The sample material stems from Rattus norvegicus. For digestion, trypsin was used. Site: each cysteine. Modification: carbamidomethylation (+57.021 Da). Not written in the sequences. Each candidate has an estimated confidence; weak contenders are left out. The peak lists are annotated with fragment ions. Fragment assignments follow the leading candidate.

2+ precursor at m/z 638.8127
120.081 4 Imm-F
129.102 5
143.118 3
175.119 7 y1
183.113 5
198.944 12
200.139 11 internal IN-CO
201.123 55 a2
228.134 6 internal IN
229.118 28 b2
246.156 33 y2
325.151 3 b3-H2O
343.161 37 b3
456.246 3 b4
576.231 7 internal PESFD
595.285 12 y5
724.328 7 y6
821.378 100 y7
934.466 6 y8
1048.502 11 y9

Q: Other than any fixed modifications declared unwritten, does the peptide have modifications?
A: No, none to report.

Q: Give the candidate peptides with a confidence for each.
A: DINLPESFDAR (prob. 99%)

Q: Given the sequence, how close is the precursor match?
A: theoretical_mz=638.8120; error=+1.0 ppm.

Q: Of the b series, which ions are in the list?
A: b2, b3 and b4.

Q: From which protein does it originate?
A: Cathepsin B (Ctsb, P00787), residues 77 to 87 (other genes whose proteins hold it: 1).

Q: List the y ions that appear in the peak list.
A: y1, y2, y5, y6, y7, y8 and y9.